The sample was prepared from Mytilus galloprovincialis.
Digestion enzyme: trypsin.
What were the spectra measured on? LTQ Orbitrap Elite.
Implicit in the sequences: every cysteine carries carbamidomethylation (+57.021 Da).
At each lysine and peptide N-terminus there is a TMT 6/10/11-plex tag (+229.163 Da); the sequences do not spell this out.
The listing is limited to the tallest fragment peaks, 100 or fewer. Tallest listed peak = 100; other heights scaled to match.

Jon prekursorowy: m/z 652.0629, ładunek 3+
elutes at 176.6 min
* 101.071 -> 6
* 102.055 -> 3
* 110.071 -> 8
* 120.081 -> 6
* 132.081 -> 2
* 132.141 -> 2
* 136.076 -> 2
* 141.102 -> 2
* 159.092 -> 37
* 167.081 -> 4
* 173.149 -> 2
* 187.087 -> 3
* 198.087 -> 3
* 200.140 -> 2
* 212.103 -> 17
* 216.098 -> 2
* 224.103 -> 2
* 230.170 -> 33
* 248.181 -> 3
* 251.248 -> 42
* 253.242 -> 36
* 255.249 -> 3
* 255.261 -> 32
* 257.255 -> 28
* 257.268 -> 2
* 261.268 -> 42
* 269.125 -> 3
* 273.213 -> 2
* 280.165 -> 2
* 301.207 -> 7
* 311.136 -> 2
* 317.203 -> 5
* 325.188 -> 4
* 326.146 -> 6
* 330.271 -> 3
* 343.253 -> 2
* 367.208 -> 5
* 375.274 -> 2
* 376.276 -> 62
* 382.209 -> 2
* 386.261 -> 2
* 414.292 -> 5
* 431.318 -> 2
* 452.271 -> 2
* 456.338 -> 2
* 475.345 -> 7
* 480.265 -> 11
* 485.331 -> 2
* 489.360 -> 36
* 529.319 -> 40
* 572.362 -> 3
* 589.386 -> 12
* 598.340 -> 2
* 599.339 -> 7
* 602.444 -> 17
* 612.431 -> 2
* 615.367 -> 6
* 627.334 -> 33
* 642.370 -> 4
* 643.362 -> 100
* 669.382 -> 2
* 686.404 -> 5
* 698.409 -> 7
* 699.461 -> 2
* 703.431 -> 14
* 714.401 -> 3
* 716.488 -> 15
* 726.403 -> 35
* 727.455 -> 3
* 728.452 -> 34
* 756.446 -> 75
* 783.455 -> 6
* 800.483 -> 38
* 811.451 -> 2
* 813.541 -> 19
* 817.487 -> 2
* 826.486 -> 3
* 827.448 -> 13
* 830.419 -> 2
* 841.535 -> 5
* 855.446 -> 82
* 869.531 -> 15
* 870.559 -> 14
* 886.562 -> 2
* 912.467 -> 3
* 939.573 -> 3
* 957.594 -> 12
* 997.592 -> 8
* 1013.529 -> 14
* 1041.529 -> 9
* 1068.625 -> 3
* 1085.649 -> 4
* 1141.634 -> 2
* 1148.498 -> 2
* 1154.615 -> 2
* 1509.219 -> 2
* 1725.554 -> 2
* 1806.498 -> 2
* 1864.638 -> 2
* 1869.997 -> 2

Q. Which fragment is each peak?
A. 101.071 is Q immonium | 230.170 is cleaved tag | 269.125 is internal-GPN | 273.213 is a1 | 301.207 is b1 | 325.188 is internal-PNL | 376.276 is y1 | 382.209 is internal-GPNL | 414.292 is b2 | 489.360 is y2 | 529.319 is b3 | 602.444 is y3 | 615.367 is a4 | 643.362 is b4 | 699.461 is y4-NH3 | 716.488 is y4 | 728.452 is a5 | 756.446 is b5 | 813.541 is y5 | 841.535 is a6 | 869.531 is b6 | 870.559 is y6 | 957.594 is y7 | 997.592 is b7 | 1068.625 is y8-NH3 | 1085.649 is y8 | 1141.634 is b9

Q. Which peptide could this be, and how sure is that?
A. ALDNLIQSGPNLLK [99%]

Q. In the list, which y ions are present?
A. y1, y2, y3, y4, y5, y6, y7 and y8.

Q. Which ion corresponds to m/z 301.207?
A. m/z 301.207: b1, the first residue (A), charge 1+.

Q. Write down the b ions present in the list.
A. b1, b2, b3, b4, b5, b6, b7 and b9.

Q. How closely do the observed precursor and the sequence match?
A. Referenced to the computed m/z of 652.0628, the error is +0.2 ppm.